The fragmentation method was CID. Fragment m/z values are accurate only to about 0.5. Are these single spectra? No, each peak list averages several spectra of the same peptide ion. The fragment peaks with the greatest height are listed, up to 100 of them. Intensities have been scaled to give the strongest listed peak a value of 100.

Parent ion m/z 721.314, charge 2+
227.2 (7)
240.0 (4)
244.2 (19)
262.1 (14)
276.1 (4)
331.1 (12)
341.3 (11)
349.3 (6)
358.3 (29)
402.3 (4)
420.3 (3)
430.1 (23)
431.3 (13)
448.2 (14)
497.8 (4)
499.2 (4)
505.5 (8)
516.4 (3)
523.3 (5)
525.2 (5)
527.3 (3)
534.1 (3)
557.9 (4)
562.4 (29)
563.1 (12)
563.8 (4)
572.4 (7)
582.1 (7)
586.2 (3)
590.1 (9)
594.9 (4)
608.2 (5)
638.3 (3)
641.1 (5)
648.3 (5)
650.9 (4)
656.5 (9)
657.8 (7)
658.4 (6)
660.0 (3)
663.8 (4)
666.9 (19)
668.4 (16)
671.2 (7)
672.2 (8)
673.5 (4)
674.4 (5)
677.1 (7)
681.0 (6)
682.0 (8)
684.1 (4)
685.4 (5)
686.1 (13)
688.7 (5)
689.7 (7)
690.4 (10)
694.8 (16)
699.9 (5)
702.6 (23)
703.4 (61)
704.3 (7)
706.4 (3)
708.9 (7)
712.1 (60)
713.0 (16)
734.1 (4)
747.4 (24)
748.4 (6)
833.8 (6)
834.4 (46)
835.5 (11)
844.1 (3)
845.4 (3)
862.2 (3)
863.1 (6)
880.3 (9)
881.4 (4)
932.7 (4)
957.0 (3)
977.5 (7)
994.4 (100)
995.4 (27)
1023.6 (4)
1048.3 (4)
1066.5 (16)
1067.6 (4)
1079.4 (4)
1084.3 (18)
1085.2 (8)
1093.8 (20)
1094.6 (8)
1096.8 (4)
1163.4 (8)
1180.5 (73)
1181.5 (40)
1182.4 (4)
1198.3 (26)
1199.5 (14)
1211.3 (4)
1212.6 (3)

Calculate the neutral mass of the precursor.
Result 1440.613 Da; calc: (m/z − 1.00728) × 2.

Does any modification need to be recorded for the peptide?
Yep: carbamidomethylation on C2 and carbamidomethylation on C5.

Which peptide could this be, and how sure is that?
  TC[Carbamidomethyl]SVC[Carbamidomethyl]SGQGFNPK (0.99)

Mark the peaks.
244.2 [y2+], 358.3 [y3+], 562.4 [y5+], 690.4 [y6+], 747.4 [y7+], 834.4 [y8+], 994.4 [y9+], 1180.5 [y11+], 262.1 [b2+], 448.2 [b4+], 608.2 [b5+], 880.3 [b8+], 1084.3 [b10+], 1198.3 [b11+], 227.2 [y2-NH3+], 341.3 [y3-NH3+], 977.5 [y9-NH3+], 331.1 [b3-H2O+], 430.1 [b4-H2O+], 590.1 [b5-H2O+], 1066.5 [b10-H2O+], 420.3 [a4+], 712.1 [precursor-H2O++], 748.4 [y7+ iso1], 835.5 [y8+ iso1], 881.4 [b8+ iso1], 995.4 [y9+ iso1], 1067.6 [b10-H2O+ iso1], 1085.2 [b10+ iso1], 1181.5 [y11+ iso1], 1199.5 [b11+ iso1]

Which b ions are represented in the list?
b2, b4, b5, b8, b10 and b11.